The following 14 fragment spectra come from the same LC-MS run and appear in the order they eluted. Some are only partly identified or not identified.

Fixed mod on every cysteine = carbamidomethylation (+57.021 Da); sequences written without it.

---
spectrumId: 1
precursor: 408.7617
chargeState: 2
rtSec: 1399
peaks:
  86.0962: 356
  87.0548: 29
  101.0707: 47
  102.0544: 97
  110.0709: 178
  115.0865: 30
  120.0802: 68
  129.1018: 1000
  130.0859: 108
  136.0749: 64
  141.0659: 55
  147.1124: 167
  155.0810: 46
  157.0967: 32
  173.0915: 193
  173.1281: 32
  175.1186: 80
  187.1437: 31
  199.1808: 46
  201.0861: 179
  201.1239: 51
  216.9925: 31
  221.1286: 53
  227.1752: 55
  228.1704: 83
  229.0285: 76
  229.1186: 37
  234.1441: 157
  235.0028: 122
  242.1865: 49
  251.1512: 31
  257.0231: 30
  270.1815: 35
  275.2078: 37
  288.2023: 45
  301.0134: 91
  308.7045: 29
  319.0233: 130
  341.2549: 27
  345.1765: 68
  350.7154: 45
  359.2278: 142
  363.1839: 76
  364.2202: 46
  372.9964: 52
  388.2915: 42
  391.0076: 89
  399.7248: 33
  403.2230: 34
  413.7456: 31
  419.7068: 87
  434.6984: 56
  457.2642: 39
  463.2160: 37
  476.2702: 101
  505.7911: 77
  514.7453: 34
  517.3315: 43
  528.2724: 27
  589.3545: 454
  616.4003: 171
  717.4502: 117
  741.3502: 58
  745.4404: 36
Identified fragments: 147.1124 [y1 +K]; 234.1441 [y2 +S]; 363.1839 [y3 +E]; 476.2702 [y4 +I]; 589.3545 [y5 +L]; 717.4502 [y6 +K]; 359.2278 [y6++]; 228.1704 [b2 +VK]; 341.2549 [b3 +L]; 129.1018 [y1-H2O]; 130.0859 [y1-NH3]; 345.1765 [y3-H2O]; 350.7154 [y6-NH3++]; 86.0962 [L/I immonium]; 102.0544 [E immonium]
Peptide call: VKLIESK
Probability: 99%
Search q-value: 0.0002

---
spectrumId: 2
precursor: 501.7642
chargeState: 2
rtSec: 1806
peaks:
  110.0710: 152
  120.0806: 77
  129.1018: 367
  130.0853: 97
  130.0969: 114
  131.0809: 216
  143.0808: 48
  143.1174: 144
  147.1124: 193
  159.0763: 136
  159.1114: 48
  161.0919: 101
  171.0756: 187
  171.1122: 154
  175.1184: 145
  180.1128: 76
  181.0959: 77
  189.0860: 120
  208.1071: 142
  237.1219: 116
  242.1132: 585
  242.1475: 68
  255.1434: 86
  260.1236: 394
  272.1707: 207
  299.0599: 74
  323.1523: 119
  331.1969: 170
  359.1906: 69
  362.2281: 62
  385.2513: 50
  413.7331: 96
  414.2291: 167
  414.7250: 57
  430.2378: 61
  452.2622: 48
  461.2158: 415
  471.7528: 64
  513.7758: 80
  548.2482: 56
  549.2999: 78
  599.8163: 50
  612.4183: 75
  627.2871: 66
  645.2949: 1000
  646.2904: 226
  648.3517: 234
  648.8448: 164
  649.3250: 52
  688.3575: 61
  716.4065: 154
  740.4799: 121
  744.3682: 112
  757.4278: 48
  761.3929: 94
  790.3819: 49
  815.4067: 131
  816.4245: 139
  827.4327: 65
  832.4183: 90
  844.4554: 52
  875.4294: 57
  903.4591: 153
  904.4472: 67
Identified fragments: 175.1184 [y1 +R]; 761.3929 [y6]; 832.4183 [y7 +A]; 903.4591 [y8 +A]; 171.1122 [b2 +VA]; 242.1475 [b3 +A]; 143.1174 [a2]
Peptide call: VAALQEESR
Probability: 90%
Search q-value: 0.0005 | Protein's organism: Cricetulus griseus

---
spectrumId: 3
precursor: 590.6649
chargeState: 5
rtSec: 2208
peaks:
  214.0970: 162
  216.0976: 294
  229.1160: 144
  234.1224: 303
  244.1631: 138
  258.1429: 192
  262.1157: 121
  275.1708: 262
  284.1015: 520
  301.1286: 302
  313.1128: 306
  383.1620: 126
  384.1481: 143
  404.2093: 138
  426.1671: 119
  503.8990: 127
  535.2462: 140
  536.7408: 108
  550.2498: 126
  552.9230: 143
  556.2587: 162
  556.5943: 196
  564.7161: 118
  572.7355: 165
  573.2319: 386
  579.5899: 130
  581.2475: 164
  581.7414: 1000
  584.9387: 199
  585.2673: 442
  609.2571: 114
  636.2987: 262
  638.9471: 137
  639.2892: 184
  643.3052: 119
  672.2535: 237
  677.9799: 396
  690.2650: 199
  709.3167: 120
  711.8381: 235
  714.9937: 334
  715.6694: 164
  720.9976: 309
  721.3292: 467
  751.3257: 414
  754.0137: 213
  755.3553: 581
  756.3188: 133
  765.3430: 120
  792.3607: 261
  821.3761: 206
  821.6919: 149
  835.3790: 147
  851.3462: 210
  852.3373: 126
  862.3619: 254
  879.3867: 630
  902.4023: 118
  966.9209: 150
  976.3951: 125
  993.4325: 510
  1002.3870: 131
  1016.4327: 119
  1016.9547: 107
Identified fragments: 1002.3870 [y8]; 609.2571 [y10++ +SK]; 709.3167 [y12++ +TV]; 902.4023 [y15++ +EKE]; 966.9209 [y16++ +E]; 677.9799 [y17+++ +V]; 720.9976 [y18+++ +E]; 754.0137 [y19+++ +V]; 792.3607 [y20+++ +D]; 821.3761 [y21+++ +S]; 216.0976 [b2 +QS]; 690.2650 [b7]; 258.1429 [y2-H2O]; 765.3430 [y13-NH3++]; 313.1128 [b3-NH3]; 383.1620 [b4-H2O]; 384.1481 [b4-NH3]; 672.2535 [b7-H2O]; 721.3292 [y18+++ iso1]
Peptide call: QSNASSDVEVEEKETVSKEDTDHEEK
Probability: 90%
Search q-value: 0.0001
Looks chimeric with: WNQDTMEQK, 2+, precursor 590.26. Ions: 275.1708 [y2]; 301.1286 [b2]; 404.2093 [y3]; 636.2987 [y5]; 751.3257 [y6]; 879.3867 [y7]

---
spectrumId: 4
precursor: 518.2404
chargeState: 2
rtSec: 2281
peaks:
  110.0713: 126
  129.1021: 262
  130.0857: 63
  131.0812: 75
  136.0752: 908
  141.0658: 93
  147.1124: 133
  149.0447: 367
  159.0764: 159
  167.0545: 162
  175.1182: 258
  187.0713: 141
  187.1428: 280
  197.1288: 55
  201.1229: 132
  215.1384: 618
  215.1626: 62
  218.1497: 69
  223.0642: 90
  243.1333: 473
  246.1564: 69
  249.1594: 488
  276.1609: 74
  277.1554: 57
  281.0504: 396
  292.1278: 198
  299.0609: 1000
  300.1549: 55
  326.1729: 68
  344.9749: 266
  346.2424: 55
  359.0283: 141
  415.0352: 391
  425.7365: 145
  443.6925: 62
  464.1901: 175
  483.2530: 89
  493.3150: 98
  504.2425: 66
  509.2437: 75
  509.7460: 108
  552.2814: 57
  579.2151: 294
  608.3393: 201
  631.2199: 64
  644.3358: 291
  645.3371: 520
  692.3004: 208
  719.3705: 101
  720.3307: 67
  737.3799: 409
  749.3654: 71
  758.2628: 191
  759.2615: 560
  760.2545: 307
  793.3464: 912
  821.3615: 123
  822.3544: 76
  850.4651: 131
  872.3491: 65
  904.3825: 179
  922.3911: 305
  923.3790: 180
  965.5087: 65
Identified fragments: 175.1182 [y1 +R]; 464.1901 [y3 +CE]; 579.2151 [y4 +D]; 692.3004 [y5 +L]; 793.3464 [y6 +T]; 922.3911 [y7 +E]; 243.1333 [b2 +IE]; 904.3825 [y7-H2O]; 326.1729 [b3-H2O]; 215.1384 [a2]
Peptide call: IETLDCER
Probability: 99%
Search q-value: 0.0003

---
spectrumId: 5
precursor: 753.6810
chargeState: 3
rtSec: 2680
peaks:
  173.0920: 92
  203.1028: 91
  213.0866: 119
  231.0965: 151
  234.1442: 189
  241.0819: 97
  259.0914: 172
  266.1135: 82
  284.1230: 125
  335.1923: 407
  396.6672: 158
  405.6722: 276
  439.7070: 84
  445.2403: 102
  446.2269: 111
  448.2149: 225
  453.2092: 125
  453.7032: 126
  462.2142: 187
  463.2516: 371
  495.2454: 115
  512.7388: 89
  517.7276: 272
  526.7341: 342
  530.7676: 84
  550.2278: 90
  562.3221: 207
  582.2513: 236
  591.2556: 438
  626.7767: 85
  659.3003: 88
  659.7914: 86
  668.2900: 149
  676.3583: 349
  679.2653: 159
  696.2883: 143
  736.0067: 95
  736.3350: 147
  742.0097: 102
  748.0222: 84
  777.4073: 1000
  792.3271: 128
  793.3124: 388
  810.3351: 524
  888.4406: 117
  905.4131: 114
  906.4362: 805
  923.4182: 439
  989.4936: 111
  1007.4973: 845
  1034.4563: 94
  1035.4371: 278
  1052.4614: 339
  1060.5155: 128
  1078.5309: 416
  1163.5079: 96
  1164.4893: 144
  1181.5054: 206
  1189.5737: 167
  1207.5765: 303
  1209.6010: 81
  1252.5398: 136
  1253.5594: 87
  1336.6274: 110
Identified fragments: 234.1442 [y2 +SK]; 335.1923 [y3 +T]; 463.2516 [y4 +Q]; 562.3221 [y5 +V]; 676.3583 [y6 +N]; 777.4073 [y7 +T]; 1007.4973 [y9 +TE]; 1078.5309 [y10 +A]; 1207.5765 [y11 +E]; 1336.6274 [y12 +E]; 696.2883 [b6]; 810.3351 [b7 +N]; 405.6722 [b7++]; 923.4182 [b8 +L]; 462.2142 [b8++]; 1052.4614 [b9 +E]; 526.7341 [b9++]; 1181.5054 [b10 +E]; 591.2556 [b10++]; 1252.5398 [b11 +A]; 626.7767 [b11++]; 445.2403 [y4-H2O]; 446.2269 [y4-NH3]; 888.4406 [y8-H2O]; 989.4936 [y9-H2O]; 495.2454 [y9-H2O++]; 1060.5155 [y10-H2O]; 530.7676 [y10-H2O++]; 1189.5737 [y11-H2O]; 213.0866 [b2-NH3]; 550.2278 [b5-NH3]; 679.2653 [b6-NH3]; 792.3271 [b7-H2O]; 793.3124 [b7-NH3]; 396.6672 [b7-H2O++]; 905.4131 [b8-H2O]; 453.2092 [b8-H2O++]; 453.7032 [b8-NH3++]; 1034.4563 [b9-H2O]; 1035.4371 [b9-NH3]; 517.7276 [b9-H2O++]; 1164.4893 [b10-NH3]; 582.2513 [b10-H2O++]; 668.2900 [b12-H2O++]; 173.0920 [internal AT]; 203.1028 [internal TE-CO]; 231.0965 [internal TE]; 241.0819 [internal EE-H2O]; 259.0914 [internal EE]
Peptide call: QTEHAENLEEATETNVQTSK
Probability: 99%
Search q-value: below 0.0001 | Protein's organism: Cricetulus griseus

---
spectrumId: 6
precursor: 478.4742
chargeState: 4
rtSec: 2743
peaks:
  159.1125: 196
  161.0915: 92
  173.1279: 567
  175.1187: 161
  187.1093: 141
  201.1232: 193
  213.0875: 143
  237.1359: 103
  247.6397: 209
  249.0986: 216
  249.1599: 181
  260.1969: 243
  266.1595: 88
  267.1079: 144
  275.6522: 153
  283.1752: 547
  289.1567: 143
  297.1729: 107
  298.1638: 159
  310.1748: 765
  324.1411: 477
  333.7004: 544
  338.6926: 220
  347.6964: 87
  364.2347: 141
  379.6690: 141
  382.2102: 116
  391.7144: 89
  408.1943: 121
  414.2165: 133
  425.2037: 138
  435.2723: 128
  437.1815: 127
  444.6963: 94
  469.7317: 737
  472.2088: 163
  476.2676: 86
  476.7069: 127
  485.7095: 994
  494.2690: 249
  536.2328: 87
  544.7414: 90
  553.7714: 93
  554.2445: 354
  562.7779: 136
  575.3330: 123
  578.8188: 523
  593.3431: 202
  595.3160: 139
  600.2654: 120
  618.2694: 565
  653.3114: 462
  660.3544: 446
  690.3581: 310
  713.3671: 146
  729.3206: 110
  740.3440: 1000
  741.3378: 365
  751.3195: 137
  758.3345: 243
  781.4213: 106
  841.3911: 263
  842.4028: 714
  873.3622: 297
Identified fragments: 175.1187 [y1 +R]; 472.2088 [y3 +CH]; 600.2654 [y4 +Q]; 758.3345 [y6 +GT]; 379.6690 [y6++]; 873.3622 [y7 +D]; 437.1815 [y7++]; 485.7095 [y8++ +P]; 324.1411 [y8+++]; 364.2347 [b3 +LLH]; 435.2723 [b4 +A]; 713.3671 [b6 +YD]; 842.4028 [b7 +E]; 476.7069 [y8-H2O++]
Peptide call: LLHAYDEVPDGTQCHR
Probability: 99%
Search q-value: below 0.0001
Looks chimeric with: HKLDVTSVEDYK, 3+, precursor 478.58. Ions: 266.1595 [b2]; 310.1748 [y2]; 425.2037 [y3]; 494.2690 [b4]; 554.2445 [y4]; 593.3431 [b5]; 653.3114 [y5]; 740.3440 [y6]; 781.4213 [b7]; 841.3911 [y7]

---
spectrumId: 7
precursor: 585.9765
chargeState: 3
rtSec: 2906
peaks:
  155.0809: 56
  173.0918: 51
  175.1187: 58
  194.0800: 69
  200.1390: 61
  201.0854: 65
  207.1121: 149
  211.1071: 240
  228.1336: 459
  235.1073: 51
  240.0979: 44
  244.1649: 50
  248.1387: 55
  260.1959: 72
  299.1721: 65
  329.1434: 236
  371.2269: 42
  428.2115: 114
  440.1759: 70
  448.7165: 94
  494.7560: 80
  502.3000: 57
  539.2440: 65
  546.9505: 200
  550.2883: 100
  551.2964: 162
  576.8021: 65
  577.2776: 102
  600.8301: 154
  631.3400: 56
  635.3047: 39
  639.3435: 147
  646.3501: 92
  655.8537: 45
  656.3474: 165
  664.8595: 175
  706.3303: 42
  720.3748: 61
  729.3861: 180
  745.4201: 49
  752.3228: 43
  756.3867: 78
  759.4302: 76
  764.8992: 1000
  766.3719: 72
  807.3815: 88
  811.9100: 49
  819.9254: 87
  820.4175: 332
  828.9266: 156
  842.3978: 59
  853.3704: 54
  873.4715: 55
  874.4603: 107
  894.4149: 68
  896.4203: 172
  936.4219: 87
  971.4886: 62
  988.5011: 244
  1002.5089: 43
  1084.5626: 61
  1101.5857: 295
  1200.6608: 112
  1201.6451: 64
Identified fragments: 260.1959 [y2 +IK]; 502.3000 [y4 +NQ]; 631.3400 [y5 +E]; 759.4302 [y6 +K]; 874.4603 [y7 +D]; 988.5011 [y8 +N]; 494.7560 [y8++]; 1101.5857 [y9 +L]; 551.2964 [y9++]; 1200.6608 [y10 +V]; 600.8301 [y10++]; 664.8595 [y11++ +Q]; 729.3861 [y12++ +E]; 764.8992 [y13++ +A]; 828.9266 [y14++ +Q]; 228.1336 [b2 +VQ]; 299.1721 [b3 +A]; 428.2115 [b4 +E]; 371.2269 [y3-NH3]; 1084.5626 [y9-NH3]; 655.8537 [y11-H2O++]; 656.3474 [y11-NH3++]; 720.3748 [y12-H2O++]; 756.3867 [y13-NH3++]; 819.9254 [y14-H2O++]; 820.4175 [y14-NH3++]; 211.1071 [b2-NH3]; 539.2440 [b5-NH3]; 200.1390 [a2]; 173.0918 [internal AE-CO]; 201.0854 [internal AE]; 329.1434 [internal QAE]
Peptide call: VQAEQVLNDKENQIK
Probability: 99%
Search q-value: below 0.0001 | Protein's organism: Cricetulus griseus

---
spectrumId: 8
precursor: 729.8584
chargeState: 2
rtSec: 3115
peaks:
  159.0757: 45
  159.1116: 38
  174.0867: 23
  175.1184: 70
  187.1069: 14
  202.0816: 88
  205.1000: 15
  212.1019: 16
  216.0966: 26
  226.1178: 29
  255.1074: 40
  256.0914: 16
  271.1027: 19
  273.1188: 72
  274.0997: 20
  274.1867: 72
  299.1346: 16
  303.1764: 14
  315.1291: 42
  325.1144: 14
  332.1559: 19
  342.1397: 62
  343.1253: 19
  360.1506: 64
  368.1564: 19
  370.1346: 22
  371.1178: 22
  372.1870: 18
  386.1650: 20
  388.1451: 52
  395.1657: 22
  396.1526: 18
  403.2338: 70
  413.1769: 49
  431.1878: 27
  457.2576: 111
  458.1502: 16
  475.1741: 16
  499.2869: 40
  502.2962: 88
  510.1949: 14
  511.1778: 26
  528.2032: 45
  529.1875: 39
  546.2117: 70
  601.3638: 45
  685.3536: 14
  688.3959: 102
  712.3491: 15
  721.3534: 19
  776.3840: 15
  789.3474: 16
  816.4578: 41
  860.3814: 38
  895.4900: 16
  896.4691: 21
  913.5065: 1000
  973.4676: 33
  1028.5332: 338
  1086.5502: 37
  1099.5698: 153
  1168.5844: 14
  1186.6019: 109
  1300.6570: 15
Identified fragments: 175.1184 [y1 +R]; 274.1867 [y2 +V]; 502.2962 [y4 +VE]; 601.3638 [y5 +V]; 688.3959 [y6 +S]; 816.4578 [y7 +Q]; 913.5065 [y8 +P]; 457.2576 [y8++]; 1028.5332 [y9 +D]; 1099.5698 [y10 +A]; 1186.6019 [y11 +S]; 159.0757 [b2 +AS]; 273.1188 [b3 +N]; 360.1506 [b4 +S]; 431.1878 [b5 +A]; 546.2117 [b6 +D]; 895.4900 [y8-H2O]; 1168.5844 [y11-H2O]; 255.1074 [b3-H2O]; 256.0914 [b3-NH3]; 342.1397 [b4-H2O]; 343.1253 [b4-NH3]; 413.1769 [b5-H2O]; 528.2032 [b6-H2O]; 529.1875 [b6-NH3]; 332.1559 [a4]; 721.3534 [precursor-NH3++]; 159.1116 [internal SV-CO]; 174.0867 [internal SN-CO]; 187.1069 [internal SV]; 202.0816 [internal SN]; 226.1178 [internal PQ]; 388.1451 [internal NSAD]
Peptide call: ASNSADPQSVVEVR
Probability: 99%
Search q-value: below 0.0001
Looks chimeric with: NTGVILANDANAER, 2+, precursor 729.37. Ions: 216.0966 [b2]; 372.1870 [b4]; 789.3474 [y7]; 860.3814 [y8]; 973.4676 [y9]; 1086.5502 [y10]

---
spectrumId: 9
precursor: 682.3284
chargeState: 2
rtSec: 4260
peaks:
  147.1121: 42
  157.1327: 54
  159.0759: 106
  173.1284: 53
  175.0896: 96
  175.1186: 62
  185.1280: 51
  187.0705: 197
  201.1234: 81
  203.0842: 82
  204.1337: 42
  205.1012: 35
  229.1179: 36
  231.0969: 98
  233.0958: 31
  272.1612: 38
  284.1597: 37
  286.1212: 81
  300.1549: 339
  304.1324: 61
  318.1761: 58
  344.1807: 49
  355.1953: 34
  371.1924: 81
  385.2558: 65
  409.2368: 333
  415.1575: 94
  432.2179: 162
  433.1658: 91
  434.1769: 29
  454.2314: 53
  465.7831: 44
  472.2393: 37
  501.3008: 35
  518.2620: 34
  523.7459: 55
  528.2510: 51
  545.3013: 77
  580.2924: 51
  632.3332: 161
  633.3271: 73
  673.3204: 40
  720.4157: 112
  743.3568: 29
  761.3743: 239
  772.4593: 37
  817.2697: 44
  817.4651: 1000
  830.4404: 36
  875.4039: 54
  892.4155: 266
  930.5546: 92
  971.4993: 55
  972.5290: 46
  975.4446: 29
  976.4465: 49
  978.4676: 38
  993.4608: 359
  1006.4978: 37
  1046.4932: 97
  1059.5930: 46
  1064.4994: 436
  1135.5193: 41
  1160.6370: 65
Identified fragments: 147.1121 [y1 +K]; 204.1337 [y2 +G]; 318.1761 [y3 +N]; 432.2179 [y4 +N]; 545.3013 [y5 +I]; 632.3332 [y6 +S]; 761.3743 [y7 +E]; 892.4155 [y8 +M]; 993.4608 [y9 +T]; 1064.4994 [y10 +A]; 187.0705 [b2 +DA]; 300.1549 [b3 +I]; 371.1924 [b4 +A]; 472.2393 [b5 +T]; 975.4446 [y9-H2O]; 523.7459 [y10-H2O++]; 580.2924 [y11-H2O++]; 454.2314 [b5-H2O]; 159.0759 [a2]; 272.1612 [a3]; 673.3204 [precursor-H2O++]; 157.1327 [internal AI-CO]; 173.1284 [internal SI-CO]; 185.1280 [internal AI]; 201.1234 [internal SI]; 205.1012 [internal TM-CO]; 233.0958 [internal TM]; 286.1212 [internal ATM-H2O]; 304.1324 [internal ATM]
Peptide call: DAIATMESINNGK
Probability: 99%
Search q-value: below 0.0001

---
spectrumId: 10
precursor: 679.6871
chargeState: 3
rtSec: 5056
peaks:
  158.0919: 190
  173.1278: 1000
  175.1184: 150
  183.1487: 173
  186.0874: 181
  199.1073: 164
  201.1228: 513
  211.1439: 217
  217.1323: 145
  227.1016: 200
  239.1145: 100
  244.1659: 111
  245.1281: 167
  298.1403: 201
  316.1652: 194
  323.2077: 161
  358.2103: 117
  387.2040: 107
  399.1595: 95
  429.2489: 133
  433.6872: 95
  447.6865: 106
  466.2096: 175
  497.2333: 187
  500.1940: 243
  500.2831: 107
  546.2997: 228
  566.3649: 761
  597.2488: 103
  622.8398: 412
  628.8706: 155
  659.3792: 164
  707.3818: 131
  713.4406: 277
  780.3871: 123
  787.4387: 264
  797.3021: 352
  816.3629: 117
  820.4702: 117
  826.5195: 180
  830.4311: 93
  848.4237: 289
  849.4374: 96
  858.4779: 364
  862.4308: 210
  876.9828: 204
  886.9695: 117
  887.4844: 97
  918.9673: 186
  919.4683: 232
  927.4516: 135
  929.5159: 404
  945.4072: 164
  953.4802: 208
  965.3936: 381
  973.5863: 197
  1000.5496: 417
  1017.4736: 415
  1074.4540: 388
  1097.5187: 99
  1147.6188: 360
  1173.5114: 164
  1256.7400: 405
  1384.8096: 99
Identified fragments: 175.1184 [y1 +R]; 1017.4736 [y8]; 862.4308 [y15++]; 918.9673 [y16++ +I]; 201.1228 [b2 +TV]; 158.0919 [y1-NH3]; 953.4802 [y8-CH4SO]; 830.4311 [y15-CH4SO++]; 886.9695 [y16-CH4SO++]; 173.1278 [a2]; 919.4683 [y16++ iso1]
Peptide call: TVISGLVNHVPLDQM[Oxidation]QNR
Probability: 60%
Looks chimeric with: LPFAAAQIGNSIR, 2+, precursor 679.38. Ions: 211.1439 [b2]; 358.2103 [b3]; 429.2489 [b4]; 500.2831 [b5]; 546.2997 [y5]; 659.3792 [y6]; 787.4387 [y7]; 858.4779 [y8]; 929.5159 [y9]; 1000.5496 [y10]; 1147.6188 [y11]

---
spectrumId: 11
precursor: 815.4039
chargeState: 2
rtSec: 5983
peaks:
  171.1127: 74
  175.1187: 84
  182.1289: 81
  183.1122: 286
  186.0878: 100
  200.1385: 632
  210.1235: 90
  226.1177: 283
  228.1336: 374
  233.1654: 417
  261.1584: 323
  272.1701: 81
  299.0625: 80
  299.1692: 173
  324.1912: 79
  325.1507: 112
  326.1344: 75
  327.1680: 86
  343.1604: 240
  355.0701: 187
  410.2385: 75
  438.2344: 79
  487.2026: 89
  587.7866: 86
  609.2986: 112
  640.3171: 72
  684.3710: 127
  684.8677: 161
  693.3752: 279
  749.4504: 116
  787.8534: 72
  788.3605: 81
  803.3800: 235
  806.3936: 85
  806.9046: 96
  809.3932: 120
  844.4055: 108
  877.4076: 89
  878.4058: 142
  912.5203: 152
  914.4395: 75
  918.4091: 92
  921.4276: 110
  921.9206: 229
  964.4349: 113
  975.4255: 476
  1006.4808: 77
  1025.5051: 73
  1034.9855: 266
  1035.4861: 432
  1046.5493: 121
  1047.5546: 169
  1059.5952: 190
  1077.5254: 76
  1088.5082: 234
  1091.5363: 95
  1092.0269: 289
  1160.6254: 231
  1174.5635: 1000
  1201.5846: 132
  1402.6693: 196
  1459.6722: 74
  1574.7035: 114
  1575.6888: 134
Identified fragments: 175.1187 [y1 +R]; 877.4076 [y7]; 964.4349 [y8 +S]; 1077.5254 [y9 +L]; 1174.5635 [y10 +P]; 587.7866 [y10++]; 1402.6693 [y12 +DI]; 228.1336 [b2 +QV]; 343.1604 [b3 +D]; 210.1235 [b2-H2O]; 325.1507 [b3-H2O]; 326.1344 [b3-NH3]; 438.2344 [b4-H2O]; 200.1385 [a2]; 806.3936 [precursor-H2O++]
Peptide call: QVDIPLSGWAVECR
Probability: 99%
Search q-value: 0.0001
Looks chimeric with: QVLGQMVIDEELLGDGHSYSPR, 3+, precursor 815.07. Ions: 272.1701 [y2]; 609.2986 [y5]; 803.3800 [y7]; 918.4091 [y8]; 975.4255 [y9]; 1088.5082 [y10]; 1459.6722 [y13]; 1574.7035 [y14]

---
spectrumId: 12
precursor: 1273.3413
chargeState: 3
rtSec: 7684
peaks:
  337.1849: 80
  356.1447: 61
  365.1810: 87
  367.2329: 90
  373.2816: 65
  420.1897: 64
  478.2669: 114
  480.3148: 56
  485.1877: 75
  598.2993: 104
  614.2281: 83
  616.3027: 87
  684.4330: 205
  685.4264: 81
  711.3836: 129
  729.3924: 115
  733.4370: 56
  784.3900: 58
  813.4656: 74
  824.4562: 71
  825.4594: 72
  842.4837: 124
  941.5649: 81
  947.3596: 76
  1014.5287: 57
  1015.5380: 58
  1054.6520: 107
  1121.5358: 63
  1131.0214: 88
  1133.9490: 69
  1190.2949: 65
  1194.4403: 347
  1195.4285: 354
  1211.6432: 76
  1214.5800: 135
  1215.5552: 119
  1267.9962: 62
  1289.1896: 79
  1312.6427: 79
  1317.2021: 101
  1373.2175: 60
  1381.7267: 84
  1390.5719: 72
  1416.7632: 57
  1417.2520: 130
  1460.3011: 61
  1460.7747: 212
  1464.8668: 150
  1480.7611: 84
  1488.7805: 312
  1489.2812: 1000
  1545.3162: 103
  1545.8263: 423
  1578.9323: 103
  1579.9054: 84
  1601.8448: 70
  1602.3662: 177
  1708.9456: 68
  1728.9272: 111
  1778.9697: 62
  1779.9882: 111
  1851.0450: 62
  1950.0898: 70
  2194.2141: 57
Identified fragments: 373.2816 [y3 +IIK]; 684.4330 [y6 +PVD]; 813.4656 [y7 +E]; 941.5649 [y8 +K]; 1054.6520 [y9 +L]; 1464.8668 [y13]; 1578.9323 [y14 +N]; 1778.9697 [y16 +AE]; 1317.2021 [y25++]; 1416.7632 [y27++ +AQ]; 1488.7805 [y29++ +GS]; 1545.3162 [y30++ +I]; 1601.8448 [y31++ +L]; 420.1897 [b4]; 616.3027 [b6 +PV]; 729.3924 [b7 +L]; 842.4837 [b8 +I]; 598.2993 [b6-H2O]; 711.3836 [b7-H2O]; 824.4562 [b8-H2O]; 825.4594 [b8-NH3]; 1381.7267 [b15-NH3]; 367.2329 [internal GPVL]; 480.3148 [internal PVLIG]; 1489.2812 [y29++ iso1]; 1779.9882 [y16 iso1]
Peptide call: SFQGPVLIGSAQGGVNIEDVAAENPEAILKEPVDIIK
Probability: 90%
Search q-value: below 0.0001 | Protein's organism: Cricetulus griseus

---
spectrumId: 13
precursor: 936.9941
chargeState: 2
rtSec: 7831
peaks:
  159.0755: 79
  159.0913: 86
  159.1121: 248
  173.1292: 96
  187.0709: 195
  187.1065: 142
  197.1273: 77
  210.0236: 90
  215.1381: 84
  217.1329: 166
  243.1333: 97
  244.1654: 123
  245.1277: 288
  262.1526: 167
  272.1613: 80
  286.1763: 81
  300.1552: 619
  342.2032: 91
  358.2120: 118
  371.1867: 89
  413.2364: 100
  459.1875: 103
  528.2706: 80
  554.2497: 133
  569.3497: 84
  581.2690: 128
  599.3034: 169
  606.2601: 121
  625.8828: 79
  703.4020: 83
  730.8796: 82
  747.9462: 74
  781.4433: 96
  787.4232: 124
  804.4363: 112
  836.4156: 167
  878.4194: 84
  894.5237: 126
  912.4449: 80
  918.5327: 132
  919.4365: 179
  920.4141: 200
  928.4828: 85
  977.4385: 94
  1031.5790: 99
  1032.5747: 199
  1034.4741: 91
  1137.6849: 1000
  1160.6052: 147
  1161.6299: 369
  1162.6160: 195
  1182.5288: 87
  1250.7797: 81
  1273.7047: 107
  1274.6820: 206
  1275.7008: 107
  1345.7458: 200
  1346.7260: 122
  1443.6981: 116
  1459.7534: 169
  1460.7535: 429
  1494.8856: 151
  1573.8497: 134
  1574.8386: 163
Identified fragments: 703.4020 [y6]; 804.4363 [y7 +T]; 1031.5790 [y9 +NL]; 1160.6052 [y10 +E]; 1273.7047 [y11 +L]; 1459.7534 [y13 +DA]; 187.0709 [b2 +DA]; 300.1552 [b3 +I]; 413.2364 [b4 +L]; 528.2706 [b5 +D]; 599.3034 [b6 +A]; 787.4232 [y7-NH3]; 159.0755 [a2]; 272.1613 [a3]; 286.1763 [internal LTA]; 342.2032 [internal ILD]; 1032.5747 [y9 iso1]; 1460.7535 [y13 iso1]
Peptide call: DAILDALENLTADELKK with an M+1 precursor
Probability: 90%

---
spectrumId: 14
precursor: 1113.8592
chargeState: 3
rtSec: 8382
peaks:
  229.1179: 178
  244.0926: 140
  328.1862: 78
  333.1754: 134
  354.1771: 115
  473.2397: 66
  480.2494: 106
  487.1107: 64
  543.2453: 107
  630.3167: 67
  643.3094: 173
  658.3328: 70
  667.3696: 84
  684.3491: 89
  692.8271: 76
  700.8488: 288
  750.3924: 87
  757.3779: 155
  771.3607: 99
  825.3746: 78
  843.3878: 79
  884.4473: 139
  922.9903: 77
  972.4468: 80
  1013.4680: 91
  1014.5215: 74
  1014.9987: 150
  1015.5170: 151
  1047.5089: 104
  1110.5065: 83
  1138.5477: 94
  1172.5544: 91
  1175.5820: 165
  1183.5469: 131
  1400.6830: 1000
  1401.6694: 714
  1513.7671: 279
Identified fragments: 333.1754 [y3 +DAK]; 480.2494 [y4 +F]; 643.3094 [y5 +Y]; 771.3607 [y6 +Q]; 884.4473 [y7 +L]; 1047.5089 [y8 +Y]; 1175.5820 [y9 +Q]; 1400.6830 [y11 +PQ]; 700.8488 [y11++]; 1513.7671 [y12 +L]; 757.3779 [y12++]; 543.2453 [b5]; 843.3878 [b8 +TQA]; 825.3746 [b8-H2O]; 972.4468 [b9-H2O]; 229.1179 [internal VE]; 244.0926 [internal NE]; 354.1771 [internal PQQ]
Peptide call: GVEEQTQAFFEGFNEILPQQYLQYFDAK
Probability: 90%
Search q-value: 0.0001

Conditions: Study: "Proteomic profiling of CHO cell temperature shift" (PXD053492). The biological material was derived from Cricetulus griseus. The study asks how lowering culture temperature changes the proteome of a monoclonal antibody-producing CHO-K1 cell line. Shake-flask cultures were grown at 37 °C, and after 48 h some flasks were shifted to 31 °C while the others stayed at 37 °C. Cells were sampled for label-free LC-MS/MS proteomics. Recorded for this sample: strain: CHO-K1 (monoclonal antibody producing); material: cells; medium: SFM-II; treatment: temperature shift to 31 °C. Cleavage enzyme: trypsin. How were the spectra acquired? On Orbitrap Eclipse, using HCD.